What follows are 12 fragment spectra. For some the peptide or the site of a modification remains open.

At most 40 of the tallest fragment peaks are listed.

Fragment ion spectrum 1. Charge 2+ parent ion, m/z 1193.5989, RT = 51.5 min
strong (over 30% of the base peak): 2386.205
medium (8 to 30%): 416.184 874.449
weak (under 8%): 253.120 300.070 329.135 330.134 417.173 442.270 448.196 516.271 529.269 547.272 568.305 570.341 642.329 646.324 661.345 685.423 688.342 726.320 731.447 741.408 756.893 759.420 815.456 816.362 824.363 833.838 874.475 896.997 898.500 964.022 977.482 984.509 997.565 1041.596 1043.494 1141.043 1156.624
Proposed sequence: VSC(cam)LSIVDPGDSDIIK(cam)TLPGDQ
Estimated confidence: doubtful, 35%
Also possible: none of these (leaning, 65%)
Fragment ions:
416.184,y4
529.269,y5
756.893,y14++
759.420,b7
874.449,b8
329.135,b3-H2O
741.408,b7-H2O
2386.205,precursor
448.196,int(SC(cam)LS)

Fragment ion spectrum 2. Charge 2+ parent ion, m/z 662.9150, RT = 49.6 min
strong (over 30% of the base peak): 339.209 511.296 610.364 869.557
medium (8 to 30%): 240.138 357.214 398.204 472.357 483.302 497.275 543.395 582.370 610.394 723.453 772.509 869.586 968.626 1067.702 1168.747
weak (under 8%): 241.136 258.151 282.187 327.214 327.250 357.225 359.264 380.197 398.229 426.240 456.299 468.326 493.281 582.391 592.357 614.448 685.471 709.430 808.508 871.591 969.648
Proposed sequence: (cam)-VTVVPSAAALVIK
Estimated confidence: fairly confident, 85%
Also possible: none of these (doubtful, 15%)
Fragment ions:
472.357,y4
543.395,y5
685.471,y7
772.509,y8
869.557,y9
968.626,y10
1067.702,y11
1168.747,y12
258.151,b2
357.214,b3
240.138,b2-H2O
339.209,b3-H2O
511.296,int(PSAAAL)

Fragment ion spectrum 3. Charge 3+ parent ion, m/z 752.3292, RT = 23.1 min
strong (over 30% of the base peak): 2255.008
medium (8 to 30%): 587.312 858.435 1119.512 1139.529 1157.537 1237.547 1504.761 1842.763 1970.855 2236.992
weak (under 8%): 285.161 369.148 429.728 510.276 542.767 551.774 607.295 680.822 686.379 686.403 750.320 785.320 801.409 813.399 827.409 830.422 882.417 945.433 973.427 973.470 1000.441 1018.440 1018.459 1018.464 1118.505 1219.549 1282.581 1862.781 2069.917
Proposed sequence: (cam)-GAVKGGNDGC(cam)YTC(cam)GDVGHFAR
Estimated confidence: leaning, 70%
Also possible: none of these (doubtful, 30%)
Fragment ions:
587.312,y5
686.379,y6
801.409,y7
858.435,y8
429.728,y8++
1018.459,y9
1119.512,y10
1282.581,y11
750.320,y13++
1842.763,y17
1970.855,y18
2069.917,y19
285.161,b3
813.399,b9
973.427,b10
1237.547,b12
785.320,b15++
1862.781,b18
1000.441,y9-H2O
510.276,b6-NH3
1219.549,b12-H2O
945.433,a10
2255.008,precursor

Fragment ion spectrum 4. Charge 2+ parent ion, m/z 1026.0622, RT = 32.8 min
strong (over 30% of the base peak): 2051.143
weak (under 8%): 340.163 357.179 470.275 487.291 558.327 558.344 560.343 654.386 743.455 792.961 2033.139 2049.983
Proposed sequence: EVQLQQSGPELVK(cam)PGASVK
Estimated confidence: doubtful, 20%
Also possible: EVQLQQSGPE(cam)LVKPGASVK (doubtful, 10%); none of these (leaning, 70%)
Same sequence; the site is what is uncertain.
Fragment ions (best match):
558.327,y6
743.455,y7
357.179,b3

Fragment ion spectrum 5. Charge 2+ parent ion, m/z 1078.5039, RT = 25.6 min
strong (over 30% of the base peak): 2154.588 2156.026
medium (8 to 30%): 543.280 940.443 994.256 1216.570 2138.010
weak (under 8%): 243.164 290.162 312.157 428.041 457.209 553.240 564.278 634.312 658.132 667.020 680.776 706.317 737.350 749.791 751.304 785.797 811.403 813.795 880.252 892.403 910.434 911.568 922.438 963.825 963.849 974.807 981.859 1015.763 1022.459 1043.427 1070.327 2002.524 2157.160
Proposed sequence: (cam)-AIDVSGPDGAPVQGNSGGGSSGGR
Estimated confidence: doubtful, 30%
Also possible: none of these (leaning, 70%)
Fragment ions:
892.403,y11
1216.570,y14
543.280,b5
940.443,b10
922.438,b10-H2O

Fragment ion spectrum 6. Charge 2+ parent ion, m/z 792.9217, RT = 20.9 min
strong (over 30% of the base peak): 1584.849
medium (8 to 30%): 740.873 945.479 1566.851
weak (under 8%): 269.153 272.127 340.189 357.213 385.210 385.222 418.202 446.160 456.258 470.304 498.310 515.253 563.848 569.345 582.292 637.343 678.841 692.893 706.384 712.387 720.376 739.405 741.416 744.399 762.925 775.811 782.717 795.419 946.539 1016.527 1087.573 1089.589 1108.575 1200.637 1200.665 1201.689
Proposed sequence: AEAILAATNNRPTN(deam)K
Estimated confidence: doubtful, 35%
Also possible: AEAILAATN(deam)NRPTNK (doubtful, 20%); AEAILAATNN(deam)RPTNK (doubtful, 10%); none of these (doubtful, 35%)
Same sequence; the site is what is uncertain.
Fragment ions (best match):
945.479,y8
1016.527,y9
1200.637,y11
692.893,y13++
272.127,b3
385.210,b4
741.416,b8
712.387,y6-H2O
1108.575,b11-NH3
357.213,a4
1584.849,precursor

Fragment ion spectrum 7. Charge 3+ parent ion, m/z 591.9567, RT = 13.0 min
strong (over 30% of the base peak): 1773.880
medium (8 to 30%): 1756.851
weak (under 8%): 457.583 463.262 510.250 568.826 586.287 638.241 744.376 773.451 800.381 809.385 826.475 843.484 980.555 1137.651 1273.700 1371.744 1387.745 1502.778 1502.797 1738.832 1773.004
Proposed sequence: C(pyrocam)KDNHGVHAQEALRR
Estimated confidence: leaning, 75%
Also possible: none of these (doubtful, 25%)
Fragment ions:
843.484,y7
980.555,y8
568.826,y10++
1273.700,y11
1387.745,y12
1502.778,y13
638.241,b5
800.381,b14++
826.475,y7-NH3
586.287,precursor-NH3+++
1773.880,precursor

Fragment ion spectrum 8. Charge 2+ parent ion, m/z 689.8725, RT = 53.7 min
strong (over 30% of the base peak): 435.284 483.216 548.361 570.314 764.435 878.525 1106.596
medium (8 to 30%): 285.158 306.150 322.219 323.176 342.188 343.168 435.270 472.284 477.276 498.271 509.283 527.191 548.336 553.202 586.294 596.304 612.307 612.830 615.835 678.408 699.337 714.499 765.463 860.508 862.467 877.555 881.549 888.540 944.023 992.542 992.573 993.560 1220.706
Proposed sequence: ASLNDLSELFLR picked at isotope +1
Estimated confidence: fairly confident, 85%
Also possible: none of these (doubtful, 15%)
Fragment ions:
435.270,y3
548.361,y4
764.435,y6
992.542,y8
1106.596,y9
860.508,y7-NH3
483.216,b5-H2O
596.304,b6-H2O

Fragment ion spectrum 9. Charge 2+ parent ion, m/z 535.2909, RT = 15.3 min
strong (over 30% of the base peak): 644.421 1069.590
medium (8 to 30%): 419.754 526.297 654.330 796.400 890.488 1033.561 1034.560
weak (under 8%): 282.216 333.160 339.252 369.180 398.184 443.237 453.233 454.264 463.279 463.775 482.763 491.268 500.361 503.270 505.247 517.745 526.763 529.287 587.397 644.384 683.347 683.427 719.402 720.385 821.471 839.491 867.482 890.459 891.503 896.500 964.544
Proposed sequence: GSSH(cam)GSLLVR
Estimated confidence: fairly confident, 90%
Fragment ions:
500.361,y4
587.397,y5
644.421,y6
419.754,y7++
463.279,y8++
796.400,b8
821.471,y7-NH3
454.264,y8-H2O++
333.160,b7-H2O++
526.297,precursor-H2O++
1069.590,precursor

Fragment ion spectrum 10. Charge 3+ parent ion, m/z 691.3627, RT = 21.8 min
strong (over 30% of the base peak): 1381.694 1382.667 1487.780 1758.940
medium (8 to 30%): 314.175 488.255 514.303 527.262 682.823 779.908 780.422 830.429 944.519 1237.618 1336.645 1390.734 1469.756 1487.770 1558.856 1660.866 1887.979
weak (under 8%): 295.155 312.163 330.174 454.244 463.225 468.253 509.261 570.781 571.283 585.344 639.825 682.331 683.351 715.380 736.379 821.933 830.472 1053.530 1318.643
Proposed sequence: AIEVTAPGGGSLNK(cam)KENSSR
Estimated confidence: doubtful, 15%
Also possible: AIEVTAPGGGSLNKK(cam)ENSSR (doubtful, 15%); AIEVTAPGGGSLNKKE(cam)NSSR (doubtful, 5%); none of these (leaning, 65%)
Same sequence; the site is what is uncertain.
Fragment ions (best match):
463.225,y4
1390.734,y13
1487.770,y14
779.908,y15++
830.429,y16++
1758.940,y17
1887.979,y18
314.175,b3
1469.756,y14-H2O
821.933,y16-NH3++

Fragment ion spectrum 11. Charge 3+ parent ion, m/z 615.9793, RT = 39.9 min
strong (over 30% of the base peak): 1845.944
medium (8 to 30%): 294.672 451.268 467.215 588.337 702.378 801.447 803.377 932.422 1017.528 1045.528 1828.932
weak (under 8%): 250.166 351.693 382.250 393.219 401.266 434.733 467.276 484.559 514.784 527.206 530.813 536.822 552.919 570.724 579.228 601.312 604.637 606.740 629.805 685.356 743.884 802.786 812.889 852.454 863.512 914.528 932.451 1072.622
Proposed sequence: (cam)-FRPTDEELVNHYLR
Estimated confidence: doubtful, 25%
Also possible: FRPTDE(cam)ELVNHYLR (doubtful, 5%); FRPTD(cam)EELVNHYLR (doubtful, 5%); none of these (leaning, 65%)
Same sequence; the site is what is uncertain.
Fragment ions (best match):
451.268,y3
588.337,y4
294.672,y4++
702.378,y5
351.693,y5++
801.447,y6
914.528,y7
803.377,b6
932.422,b7
1045.528,b8
629.805,b10++
685.356,y5-NH3
1845.944,precursor

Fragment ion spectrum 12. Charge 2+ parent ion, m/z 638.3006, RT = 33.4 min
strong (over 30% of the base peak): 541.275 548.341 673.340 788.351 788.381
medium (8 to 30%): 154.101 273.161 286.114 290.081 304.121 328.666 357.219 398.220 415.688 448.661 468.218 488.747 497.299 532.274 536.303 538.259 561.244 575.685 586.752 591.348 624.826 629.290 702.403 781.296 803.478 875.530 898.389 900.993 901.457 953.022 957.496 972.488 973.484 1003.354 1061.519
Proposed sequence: SESAIDTSYFR
Estimated confidence: tentative, 60%
Also possible: none of these (tentative, 40%)
Fragment ions:
673.340,y5
788.351,y6
901.457,y7
972.488,y8
468.218,y3-NH3
629.290,precursor-H2O++
973.484,y8 isotope

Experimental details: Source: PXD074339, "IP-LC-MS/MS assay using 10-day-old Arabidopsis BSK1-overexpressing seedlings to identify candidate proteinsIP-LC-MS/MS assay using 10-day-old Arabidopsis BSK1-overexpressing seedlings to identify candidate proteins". Taxon: Arabidopsis thaliana. The study seeks proteins that interact with the kinase BSK1 in Arabidopsis. The digesting enzyme was trypsin. Mass spectrometer: timsTOF Pro. Fragmentation method: CID.